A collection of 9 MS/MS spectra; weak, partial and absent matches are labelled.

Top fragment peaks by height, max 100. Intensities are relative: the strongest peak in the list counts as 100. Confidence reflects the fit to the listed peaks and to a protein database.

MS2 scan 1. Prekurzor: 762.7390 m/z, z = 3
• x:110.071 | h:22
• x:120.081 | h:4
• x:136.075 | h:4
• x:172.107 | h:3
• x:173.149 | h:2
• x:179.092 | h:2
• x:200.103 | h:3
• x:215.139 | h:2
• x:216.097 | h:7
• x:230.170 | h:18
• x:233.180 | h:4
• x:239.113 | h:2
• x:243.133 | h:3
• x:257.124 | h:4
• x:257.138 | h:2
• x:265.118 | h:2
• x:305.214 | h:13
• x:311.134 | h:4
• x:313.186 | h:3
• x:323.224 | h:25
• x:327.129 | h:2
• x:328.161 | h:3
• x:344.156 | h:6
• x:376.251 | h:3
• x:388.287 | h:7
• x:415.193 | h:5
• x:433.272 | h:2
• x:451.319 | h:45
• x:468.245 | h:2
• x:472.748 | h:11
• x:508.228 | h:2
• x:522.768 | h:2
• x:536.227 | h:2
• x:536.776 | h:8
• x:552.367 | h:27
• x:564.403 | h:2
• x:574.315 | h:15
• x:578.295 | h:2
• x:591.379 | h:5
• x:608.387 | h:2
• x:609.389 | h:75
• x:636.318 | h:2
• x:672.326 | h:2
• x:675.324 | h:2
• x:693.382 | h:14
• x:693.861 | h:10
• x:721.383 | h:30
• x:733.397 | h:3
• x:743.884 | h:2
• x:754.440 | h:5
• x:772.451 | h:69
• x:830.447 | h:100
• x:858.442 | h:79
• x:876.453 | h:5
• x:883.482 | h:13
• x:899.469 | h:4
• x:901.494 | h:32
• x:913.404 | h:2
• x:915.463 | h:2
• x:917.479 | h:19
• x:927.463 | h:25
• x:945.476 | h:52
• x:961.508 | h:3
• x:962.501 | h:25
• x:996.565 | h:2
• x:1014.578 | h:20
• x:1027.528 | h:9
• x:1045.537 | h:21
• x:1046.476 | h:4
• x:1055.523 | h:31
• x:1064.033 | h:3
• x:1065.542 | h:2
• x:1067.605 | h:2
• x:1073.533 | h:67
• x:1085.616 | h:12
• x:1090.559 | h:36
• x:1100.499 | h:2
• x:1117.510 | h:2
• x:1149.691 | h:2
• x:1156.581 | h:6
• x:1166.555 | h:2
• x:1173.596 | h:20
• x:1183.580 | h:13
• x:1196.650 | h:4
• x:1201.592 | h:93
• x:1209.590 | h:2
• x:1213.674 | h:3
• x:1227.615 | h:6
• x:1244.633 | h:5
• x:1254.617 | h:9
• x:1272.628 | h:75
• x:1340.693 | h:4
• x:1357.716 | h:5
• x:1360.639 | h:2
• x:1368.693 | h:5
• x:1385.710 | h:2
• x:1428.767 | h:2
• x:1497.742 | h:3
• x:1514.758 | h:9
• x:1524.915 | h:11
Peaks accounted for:
immonium H: 110.071
immonium F: 120.081
immonium Y: 136.075
internal QA-CO: 172.107
internal QA: 200.103
internal LE-CO: 215.139
internal SQ: 216.097
internal LE: 243.133
internal QQ: 257.124
tag ion: 305.214
internal QAL: 313.186
internal QQA: 328.161
internal SQQ: 344.156
internal SQQA: 415.193
y1: 451.319
y2: 552.367
b3: 574.315
y3-H2O: 591.379
y3: 609.389
b4: 721.383
y4-H2O: 754.440
y4: 772.451
a5: 830.447
b5: 858.442
y5-H2O: 883.482
y5: 901.494
a6: 917.479
b6-H2O: 927.463
b6: 945.476
y6-H2O: 996.565
y6: 1014.578
a7: 1045.537
b7-H2O: 1055.523
y7-H2O: 1067.605
b7: 1073.533
y7: 1085.616
a8: 1173.596
b8-H2O: 1183.580
y8-NH3: 1196.650
b8: 1201.592
y8: 1213.674
a9: 1244.633
b9-H2O: 1254.617
b9: 1272.628
a10: 1357.716
b10-NH3: 1368.693
b10: 1385.710
y10: 1428.767
b11: 1514.758
Assignment: [TMTpro]-Q[Ammonia-loss]GTFHSQQALEYGTK[TMTpro]
P(correct): 0.65

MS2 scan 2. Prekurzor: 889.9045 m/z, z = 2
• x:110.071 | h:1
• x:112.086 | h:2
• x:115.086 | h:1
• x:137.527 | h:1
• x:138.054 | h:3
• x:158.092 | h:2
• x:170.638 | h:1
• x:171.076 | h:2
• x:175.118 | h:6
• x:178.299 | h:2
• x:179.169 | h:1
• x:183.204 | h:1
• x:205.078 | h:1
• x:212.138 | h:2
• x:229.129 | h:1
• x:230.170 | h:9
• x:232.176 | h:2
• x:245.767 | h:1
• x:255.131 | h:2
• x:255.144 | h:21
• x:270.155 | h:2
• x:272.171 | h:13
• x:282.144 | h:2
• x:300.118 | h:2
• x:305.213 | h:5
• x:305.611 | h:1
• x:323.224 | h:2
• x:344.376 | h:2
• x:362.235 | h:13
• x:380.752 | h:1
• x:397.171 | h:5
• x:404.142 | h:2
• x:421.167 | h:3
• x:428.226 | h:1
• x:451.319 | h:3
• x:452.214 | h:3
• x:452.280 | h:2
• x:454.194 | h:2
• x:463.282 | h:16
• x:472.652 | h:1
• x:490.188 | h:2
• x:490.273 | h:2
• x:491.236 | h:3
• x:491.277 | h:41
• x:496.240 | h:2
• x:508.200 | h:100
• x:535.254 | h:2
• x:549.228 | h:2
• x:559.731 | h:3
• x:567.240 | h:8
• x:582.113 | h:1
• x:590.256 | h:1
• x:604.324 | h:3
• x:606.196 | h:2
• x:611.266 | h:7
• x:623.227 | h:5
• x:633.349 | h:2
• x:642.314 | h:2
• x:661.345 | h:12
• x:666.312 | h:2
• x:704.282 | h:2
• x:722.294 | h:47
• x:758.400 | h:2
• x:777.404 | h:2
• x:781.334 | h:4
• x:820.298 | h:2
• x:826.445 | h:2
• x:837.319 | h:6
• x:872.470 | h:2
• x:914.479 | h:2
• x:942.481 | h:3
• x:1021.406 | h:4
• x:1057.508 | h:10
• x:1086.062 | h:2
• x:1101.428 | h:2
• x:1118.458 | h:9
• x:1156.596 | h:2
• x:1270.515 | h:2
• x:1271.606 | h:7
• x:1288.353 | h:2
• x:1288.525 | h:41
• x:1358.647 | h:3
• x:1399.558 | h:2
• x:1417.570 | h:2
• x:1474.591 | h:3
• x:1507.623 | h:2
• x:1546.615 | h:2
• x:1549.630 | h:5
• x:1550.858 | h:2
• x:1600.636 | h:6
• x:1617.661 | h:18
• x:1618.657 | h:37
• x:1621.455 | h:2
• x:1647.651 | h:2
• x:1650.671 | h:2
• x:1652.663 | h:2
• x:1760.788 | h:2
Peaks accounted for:
immonium R-NH3: 112.086
y1-NH3: 158.092
internal P[+15.9949]G: 171.076
y1: 175.118
y2-NH3: 255.144
y2: 272.171
internal PP[+15.9949]A: 282.144
internal EP[+15.9949]G: 300.118
tag ion: 305.213
b1: 362.235
internal EP[+15.9949]GP: 397.171
y3-NH3: 404.142
y3: 421.167
internal P[+15.9949]GPP[+15.9949]A: 452.214
a2: 463.282
y4-H2O: 490.188
b2: 491.277
internal PP[+15.9949]ADV: 496.240
y4: 508.200
y10++: 559.731
internal P[+15.9949]GPP[+15.9949]AD: 567.240
b3: 604.324
y5-NH3: 606.196
internal PP[+15.9949]ADVD: 611.266
y5: 623.227
a4: 633.349
b4: 661.345
y6-H2O: 704.282
y6: 722.294
b5: 758.400
y7-NH3: 820.298
y7: 837.319
b7: 942.481
y9: 1021.406
b8: 1057.508
y10-NH3: 1101.428
y10: 1118.458
y12-H2O: 1270.515
b10: 1271.606
y12: 1288.525
b11: 1358.647
y13-H2O: 1399.558
y13: 1417.570
b12: 1507.623
Assignment: [+304.2071]-GEP[+15.9949]GPP[+15.9949]ADVDSC[+45.9877]PR
P(correct): 0.40

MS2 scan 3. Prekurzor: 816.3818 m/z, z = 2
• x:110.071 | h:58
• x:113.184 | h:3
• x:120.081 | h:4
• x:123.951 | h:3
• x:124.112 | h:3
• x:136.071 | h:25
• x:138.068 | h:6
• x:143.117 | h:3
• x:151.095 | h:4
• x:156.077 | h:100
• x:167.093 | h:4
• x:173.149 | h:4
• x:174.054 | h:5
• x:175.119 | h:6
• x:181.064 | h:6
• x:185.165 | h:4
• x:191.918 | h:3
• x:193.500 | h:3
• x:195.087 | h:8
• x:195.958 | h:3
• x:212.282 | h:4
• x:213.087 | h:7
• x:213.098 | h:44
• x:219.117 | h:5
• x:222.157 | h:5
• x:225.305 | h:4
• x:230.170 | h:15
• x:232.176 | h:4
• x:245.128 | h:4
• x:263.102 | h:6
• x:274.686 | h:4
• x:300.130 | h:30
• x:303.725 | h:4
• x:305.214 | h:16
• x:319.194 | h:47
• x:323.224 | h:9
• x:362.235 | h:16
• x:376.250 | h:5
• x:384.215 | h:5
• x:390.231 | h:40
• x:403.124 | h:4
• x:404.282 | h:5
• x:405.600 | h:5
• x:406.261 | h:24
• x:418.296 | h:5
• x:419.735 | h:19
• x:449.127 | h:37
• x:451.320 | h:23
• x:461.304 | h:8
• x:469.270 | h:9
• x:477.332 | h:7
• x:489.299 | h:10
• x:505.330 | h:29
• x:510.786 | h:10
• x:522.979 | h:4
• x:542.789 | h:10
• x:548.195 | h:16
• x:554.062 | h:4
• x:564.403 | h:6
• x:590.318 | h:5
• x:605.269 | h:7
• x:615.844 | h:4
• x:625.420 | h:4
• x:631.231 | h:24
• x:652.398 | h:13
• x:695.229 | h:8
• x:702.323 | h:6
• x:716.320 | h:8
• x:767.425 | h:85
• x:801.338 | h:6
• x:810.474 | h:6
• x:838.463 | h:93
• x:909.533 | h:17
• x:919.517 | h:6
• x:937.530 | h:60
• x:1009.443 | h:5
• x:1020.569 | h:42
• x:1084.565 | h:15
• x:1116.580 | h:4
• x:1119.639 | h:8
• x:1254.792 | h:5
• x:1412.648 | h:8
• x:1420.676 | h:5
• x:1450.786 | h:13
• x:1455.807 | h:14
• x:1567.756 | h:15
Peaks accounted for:
immonium H: 110.071
immonium F: 120.081
y1-H2O: 138.068
y1: 156.077
y2-H2O: 195.087
y2: 213.098
internal FD: 263.102
y3: 300.130
tag ion: 305.214
b1: 406.261
y4: 449.127
a2: 477.332
b2: 505.330
y5: 548.195
y6-CH4SO: 631.231
b3: 652.398
y6: 695.229
b4: 767.425
y8-CH4SO: 801.338
b5: 838.463
a6: 909.533
b6-H2O: 919.517
b6: 937.530
b7-CH4SO: 1020.569
b7: 1084.565
b8-CH4SO: 1119.639
Assignment: [+304.2071]-TVFDAVM[+15.9949]VC[+45.9877]SGH
P(correct): 0.90
Protein match: Dimethylaniline monooxygenase [N-oxide-forming] 2 (Fmo2, Q8K2I3) | Species: Mus musculus

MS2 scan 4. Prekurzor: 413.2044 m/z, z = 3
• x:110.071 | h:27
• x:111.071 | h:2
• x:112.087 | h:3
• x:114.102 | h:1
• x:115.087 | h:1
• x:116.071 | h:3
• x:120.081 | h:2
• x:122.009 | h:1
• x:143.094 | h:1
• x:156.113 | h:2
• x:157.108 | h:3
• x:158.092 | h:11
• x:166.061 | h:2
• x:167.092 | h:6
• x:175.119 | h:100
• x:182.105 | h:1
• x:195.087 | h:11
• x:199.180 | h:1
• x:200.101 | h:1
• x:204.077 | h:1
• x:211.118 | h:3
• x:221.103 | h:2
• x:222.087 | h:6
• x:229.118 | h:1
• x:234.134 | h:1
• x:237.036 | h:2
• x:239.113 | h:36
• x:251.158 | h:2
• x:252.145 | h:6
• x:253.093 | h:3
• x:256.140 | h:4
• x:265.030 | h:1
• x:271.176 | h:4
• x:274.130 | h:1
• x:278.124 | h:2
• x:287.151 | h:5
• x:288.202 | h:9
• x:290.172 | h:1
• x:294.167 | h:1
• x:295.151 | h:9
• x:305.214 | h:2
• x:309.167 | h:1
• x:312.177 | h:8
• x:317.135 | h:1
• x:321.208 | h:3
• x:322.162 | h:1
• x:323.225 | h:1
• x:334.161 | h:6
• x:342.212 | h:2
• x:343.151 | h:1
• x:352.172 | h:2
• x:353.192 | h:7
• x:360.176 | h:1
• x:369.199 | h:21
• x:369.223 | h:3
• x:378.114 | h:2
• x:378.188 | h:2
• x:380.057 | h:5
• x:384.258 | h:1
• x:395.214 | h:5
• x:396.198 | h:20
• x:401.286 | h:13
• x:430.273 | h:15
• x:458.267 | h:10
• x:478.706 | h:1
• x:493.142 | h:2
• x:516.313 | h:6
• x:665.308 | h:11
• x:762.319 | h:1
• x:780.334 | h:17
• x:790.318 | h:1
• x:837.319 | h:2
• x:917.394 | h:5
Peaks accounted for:
immonium H: 110.071
immonium R-NH3: 112.087
y1-H2O: 157.108
y1-NH3: 158.092
y1: 175.119
internal DL: 229.118
internal DC[+45.9877]-CO: 237.036
internal DC[+45.9877]: 265.030
y2-NH3: 271.176
b2++: 287.151
y2: 288.202
tag ion: 305.214
internal C[+45.9877]DL: 378.114
internal DC[+45.9877]D: 380.057
y3-NH3: 384.258
y3: 401.286
a1: 430.273
b1: 458.267
internal DC[+45.9877]DL: 493.142
y4: 516.313
y5: 665.308
y6-H2O: 762.319
y6: 780.334
b4: 837.319
Assignment: [+304.2071]-H[+15.9949]DC[+45.9877]DLLR
P(correct): 0.40

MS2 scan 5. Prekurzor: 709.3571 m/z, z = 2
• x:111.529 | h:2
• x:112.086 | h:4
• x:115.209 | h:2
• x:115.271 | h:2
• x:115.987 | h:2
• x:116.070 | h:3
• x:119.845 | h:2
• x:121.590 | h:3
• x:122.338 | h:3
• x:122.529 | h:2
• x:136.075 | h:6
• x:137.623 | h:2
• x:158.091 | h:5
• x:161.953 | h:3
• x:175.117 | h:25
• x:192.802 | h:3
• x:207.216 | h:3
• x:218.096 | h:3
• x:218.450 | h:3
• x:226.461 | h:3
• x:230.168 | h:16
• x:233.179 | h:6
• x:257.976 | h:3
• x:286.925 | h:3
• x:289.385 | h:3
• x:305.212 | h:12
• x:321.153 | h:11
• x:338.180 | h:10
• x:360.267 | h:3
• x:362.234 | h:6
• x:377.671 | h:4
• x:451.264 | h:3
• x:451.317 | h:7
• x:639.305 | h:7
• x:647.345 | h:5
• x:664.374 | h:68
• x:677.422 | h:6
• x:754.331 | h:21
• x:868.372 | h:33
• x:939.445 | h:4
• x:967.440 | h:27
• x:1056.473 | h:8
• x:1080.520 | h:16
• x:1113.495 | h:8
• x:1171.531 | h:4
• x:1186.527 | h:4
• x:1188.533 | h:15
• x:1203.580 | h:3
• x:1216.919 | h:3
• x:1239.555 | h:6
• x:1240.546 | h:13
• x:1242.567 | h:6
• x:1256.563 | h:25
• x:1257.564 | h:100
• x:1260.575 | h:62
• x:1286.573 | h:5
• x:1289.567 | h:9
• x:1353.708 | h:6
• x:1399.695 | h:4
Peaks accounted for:
immonium R-NH3: 112.086
immonium Y: 136.075
y1-NH3: 158.091
y1: 175.117
tag ion: 305.212
y2-NH3: 321.153
y2: 338.180
b1: 362.234
y3: 451.264
b4: 639.305
y5-NH3: 647.345
y5: 664.374
b5: 754.331
b6: 868.372
a7: 939.445
b7: 967.440
y9: 1056.473
b8: 1080.520
Assignment: [TMTpro]-GGGM[Dioxidation]DNVLYR
P(correct): 0.85
Modifications: a TMTpro tag on the N-terminus and dioxidation on M4 | Formula: C53[13C]7H97N15[15N]2O20S | Calculated monoisotopic mass: 1416.6992 Da | Intensity explained: 43% | Protein match: Cytochrome c oxidase subunit 7A1, mitochondrial (Cox7a1, P56392) | Species: Mus musculus

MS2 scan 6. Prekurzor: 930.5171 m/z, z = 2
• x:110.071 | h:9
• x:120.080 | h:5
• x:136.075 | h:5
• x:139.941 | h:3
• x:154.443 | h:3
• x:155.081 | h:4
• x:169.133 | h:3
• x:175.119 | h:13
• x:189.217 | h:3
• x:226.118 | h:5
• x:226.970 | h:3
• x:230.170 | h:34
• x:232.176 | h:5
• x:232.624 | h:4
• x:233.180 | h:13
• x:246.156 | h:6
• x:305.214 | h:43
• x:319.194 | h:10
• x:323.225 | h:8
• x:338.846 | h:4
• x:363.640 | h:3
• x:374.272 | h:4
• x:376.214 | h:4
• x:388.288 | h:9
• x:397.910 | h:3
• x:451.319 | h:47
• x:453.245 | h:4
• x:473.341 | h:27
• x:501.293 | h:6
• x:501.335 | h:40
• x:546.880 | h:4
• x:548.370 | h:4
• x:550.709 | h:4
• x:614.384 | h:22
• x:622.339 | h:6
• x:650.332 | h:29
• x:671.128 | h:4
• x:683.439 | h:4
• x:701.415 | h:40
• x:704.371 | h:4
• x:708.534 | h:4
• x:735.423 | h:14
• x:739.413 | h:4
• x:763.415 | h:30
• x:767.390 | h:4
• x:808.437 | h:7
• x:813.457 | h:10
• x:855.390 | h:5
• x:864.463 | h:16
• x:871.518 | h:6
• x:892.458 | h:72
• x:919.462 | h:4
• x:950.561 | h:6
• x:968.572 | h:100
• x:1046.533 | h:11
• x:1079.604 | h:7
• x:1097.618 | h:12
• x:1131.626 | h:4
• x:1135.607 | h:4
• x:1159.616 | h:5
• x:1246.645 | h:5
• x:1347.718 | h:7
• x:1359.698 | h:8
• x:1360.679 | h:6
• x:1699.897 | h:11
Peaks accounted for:
immonium Y: 136.075
internal PG: 155.081
tag ion: 305.214
a1: 374.272
y1: 451.319
a2: 473.341
b2: 501.335
y2: 614.384
a3: 622.339
b3: 650.332
y3: 701.415
a4: 735.423
b4: 763.415
a5: 864.463
y5: 871.518
b5: 892.458
y6-H2O: 950.561
y6: 968.572
b7: 1046.533
y7-H2O: 1079.604
y7: 1097.618
a8: 1131.626
b8: 1159.616
b9: 1246.645
y9: 1359.698
Assignment: [+304.2071]-PVC[+45.9877]LEPGISYK[+304.2071]
P(correct): 0.90
Protein match: Laminin subunit beta-2 (Lamb2, Q61292) | Species: Mus musculus

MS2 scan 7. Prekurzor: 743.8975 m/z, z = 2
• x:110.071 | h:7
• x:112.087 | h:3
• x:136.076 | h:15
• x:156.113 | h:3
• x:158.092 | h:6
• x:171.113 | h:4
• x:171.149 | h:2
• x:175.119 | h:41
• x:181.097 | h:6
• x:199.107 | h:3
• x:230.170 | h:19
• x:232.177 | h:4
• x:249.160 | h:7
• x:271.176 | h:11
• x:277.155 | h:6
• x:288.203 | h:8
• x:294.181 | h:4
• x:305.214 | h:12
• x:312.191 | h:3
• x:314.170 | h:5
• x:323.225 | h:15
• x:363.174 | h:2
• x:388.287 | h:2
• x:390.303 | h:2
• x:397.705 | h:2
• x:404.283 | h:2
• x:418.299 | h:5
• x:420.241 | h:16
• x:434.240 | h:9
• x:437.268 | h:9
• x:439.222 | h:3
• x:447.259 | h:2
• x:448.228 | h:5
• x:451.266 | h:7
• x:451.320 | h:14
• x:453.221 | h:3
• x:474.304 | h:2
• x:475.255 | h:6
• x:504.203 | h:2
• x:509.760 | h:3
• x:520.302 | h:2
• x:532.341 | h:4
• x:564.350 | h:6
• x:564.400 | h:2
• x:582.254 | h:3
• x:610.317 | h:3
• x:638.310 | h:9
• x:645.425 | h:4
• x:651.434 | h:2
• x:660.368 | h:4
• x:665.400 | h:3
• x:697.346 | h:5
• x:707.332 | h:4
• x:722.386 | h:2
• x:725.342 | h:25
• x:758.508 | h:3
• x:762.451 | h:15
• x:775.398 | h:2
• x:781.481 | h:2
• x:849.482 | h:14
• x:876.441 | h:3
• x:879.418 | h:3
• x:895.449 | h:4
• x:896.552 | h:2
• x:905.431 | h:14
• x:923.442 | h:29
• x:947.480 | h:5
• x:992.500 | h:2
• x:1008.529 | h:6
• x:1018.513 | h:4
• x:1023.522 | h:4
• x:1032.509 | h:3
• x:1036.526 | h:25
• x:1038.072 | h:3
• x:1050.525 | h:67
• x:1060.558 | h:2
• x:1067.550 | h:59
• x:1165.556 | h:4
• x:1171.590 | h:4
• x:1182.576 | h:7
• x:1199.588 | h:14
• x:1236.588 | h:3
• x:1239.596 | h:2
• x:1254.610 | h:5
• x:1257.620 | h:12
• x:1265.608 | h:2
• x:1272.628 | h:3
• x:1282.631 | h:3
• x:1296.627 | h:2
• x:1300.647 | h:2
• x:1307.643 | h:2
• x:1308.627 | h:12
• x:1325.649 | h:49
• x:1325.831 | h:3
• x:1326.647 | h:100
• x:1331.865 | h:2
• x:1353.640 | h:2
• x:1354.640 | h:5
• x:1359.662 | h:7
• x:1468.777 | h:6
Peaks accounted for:
immonium R-NH3: 112.087
immonium Y: 136.076
y1-NH3: 158.092
internal PT-CO: 171.113
y1: 175.119
internal PT-H2O: 181.097
internal PT: 199.107
internal LY-CO: 249.160
y2-NH3: 271.176
internal LY: 277.155
y2: 288.203
internal PTL-H2O: 294.181
tag ion: 305.214
internal PTL: 312.191
b1: 420.241
y3-NH3: 434.240
y3: 451.266
internal PTLY: 475.255
y4: 564.350
a2: 610.317
b2: 638.310
y5: 665.400
a3: 697.346
b3-H2O: 707.332
b3: 725.342
y6: 762.451
y7: 849.482
a5: 895.449
b5-H2O: 905.431
b5: 923.442
a6: 1008.529
b6-H2O: 1018.513
b6: 1036.526
y8-NH3: 1050.525
y8: 1067.550
a7: 1171.590
b7: 1199.588
Assignment: [TMTpro]-DW[Dioxidation]SPTLYIR
P(correct): 0.90
Modifications: a TMTpro tag on the N-terminus and dioxidation on W2 | Formula: C62[13C]7H104N14[15N]2O20 | Calculated monoisotopic mass: 1485.7788 Da | Intensity explained: 54% | Protein match: Glycerol-3-phosphate dehydrogenase, mitochondrial (Gpd2, Q64521) | Species: Mus musculus

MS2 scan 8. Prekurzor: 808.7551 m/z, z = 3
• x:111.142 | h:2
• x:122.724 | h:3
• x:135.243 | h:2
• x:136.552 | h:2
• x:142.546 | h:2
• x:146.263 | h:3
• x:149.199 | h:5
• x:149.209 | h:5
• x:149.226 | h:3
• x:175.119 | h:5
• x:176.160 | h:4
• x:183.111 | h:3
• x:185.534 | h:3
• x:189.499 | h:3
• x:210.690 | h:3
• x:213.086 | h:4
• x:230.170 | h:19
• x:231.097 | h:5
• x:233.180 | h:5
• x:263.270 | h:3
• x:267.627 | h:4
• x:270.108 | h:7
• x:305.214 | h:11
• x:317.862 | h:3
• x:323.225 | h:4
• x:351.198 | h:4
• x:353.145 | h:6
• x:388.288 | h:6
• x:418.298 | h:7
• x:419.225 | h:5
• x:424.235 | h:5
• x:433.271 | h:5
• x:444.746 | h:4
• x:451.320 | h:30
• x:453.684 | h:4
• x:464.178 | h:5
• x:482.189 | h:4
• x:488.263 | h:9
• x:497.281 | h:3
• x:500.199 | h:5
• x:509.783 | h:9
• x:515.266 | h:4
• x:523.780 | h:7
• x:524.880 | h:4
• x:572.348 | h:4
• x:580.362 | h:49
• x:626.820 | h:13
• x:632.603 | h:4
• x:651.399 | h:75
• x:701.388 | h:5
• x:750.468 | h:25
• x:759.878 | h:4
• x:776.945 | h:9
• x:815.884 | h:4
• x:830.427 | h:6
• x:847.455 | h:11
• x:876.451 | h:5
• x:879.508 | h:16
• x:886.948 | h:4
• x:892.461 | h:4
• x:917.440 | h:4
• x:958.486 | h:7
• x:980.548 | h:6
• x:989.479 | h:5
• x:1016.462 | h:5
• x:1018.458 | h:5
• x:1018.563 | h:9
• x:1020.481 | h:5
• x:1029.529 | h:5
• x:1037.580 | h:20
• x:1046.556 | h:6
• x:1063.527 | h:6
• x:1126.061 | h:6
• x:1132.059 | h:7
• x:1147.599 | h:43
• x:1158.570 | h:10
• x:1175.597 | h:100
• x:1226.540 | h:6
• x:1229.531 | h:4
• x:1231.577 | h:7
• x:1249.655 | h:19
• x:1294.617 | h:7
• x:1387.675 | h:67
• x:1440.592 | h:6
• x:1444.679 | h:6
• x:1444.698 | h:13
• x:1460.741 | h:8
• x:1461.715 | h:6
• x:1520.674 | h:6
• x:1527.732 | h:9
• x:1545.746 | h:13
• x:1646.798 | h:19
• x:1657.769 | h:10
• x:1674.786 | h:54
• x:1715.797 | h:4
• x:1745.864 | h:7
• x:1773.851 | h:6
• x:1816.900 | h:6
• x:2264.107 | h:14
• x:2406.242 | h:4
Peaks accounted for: -
Assignment: none found

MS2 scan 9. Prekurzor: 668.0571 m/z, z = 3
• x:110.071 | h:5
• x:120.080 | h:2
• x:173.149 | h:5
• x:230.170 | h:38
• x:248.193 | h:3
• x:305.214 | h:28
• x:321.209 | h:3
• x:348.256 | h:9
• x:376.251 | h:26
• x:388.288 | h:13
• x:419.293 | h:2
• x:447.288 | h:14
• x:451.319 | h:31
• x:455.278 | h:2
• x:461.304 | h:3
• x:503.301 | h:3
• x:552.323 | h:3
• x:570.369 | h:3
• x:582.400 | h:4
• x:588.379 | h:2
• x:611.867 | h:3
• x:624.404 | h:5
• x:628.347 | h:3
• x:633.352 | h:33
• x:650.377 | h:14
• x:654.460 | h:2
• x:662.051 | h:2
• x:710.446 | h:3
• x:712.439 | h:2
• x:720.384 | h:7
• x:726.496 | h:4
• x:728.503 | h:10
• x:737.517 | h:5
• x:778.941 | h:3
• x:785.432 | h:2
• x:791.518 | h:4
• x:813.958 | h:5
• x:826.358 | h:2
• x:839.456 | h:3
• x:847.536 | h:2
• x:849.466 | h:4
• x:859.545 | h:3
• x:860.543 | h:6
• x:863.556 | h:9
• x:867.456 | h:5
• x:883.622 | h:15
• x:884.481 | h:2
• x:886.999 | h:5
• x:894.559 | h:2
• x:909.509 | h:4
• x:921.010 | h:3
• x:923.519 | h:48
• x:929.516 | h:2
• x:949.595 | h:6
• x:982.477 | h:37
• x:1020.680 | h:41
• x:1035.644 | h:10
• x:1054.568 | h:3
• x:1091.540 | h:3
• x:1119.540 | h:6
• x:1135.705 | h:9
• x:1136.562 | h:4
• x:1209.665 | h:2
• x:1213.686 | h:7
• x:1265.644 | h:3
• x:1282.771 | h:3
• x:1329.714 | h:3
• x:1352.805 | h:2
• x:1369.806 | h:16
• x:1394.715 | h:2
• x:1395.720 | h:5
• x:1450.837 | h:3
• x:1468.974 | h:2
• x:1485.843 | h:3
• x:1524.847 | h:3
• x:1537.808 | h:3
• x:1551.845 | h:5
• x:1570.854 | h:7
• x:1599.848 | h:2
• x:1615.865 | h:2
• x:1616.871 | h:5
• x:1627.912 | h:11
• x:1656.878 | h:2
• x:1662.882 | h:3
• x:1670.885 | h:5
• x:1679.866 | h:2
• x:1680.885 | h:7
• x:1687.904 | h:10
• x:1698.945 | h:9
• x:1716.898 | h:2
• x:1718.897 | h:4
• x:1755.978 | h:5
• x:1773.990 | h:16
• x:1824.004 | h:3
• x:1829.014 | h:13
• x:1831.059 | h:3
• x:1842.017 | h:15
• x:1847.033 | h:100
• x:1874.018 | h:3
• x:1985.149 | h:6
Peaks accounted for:
immonium H: 110.071
immonium F: 120.080
tag ion: 305.214
a1: 348.256
b1: 376.251
a2: 419.293
b2: 447.288
y1: 451.319
b4: 633.352
precursor-H2O+++: 662.051
b5: 720.384
y9++: 813.958
a6: 839.456
b6: 867.456
y2: 883.622
b7: 982.477
y3: 1020.680
a8: 1091.540
b8: 1119.540
y4: 1135.705
y5: 1282.771
y6: 1369.806
b9: 1551.845
Assignment: [TMTpro]-AAADSFDHK[TMTpro]K[TMTpro]
P(correct): 0.99
Modifications: a TMTpro tag on the N-terminus, a TMTpro tag on K9 and a TMTpro tag on K10 | Formula: C71[13C]21H147N17[15N]6O25 | Calculated monoisotopic mass: 2001.1465 Da | Intensity explained: 37% | Protein match: Parvalbumin alpha (Pvalb, P32848) | Species: Mus musculus

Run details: Sample from Mus musculus. Proteomic atlas of aging across eight mouse tissues (aorta, brain, heart, kidney, liver, lung, gastrocnemius muscle, abdominal skin) from male mice aged 6, 15, 24 and 30 months, with 4 biological replicates per age. Whole-tissue lysates and, for five tissues, a low-soluble protein-enriched fraction were analysed with TMT16plex labelling, so each multiplexed run combines all ages. Enzyme used for proteolysis: trypsin. Analysis was carried out on Orbitrap Fusion Lumos.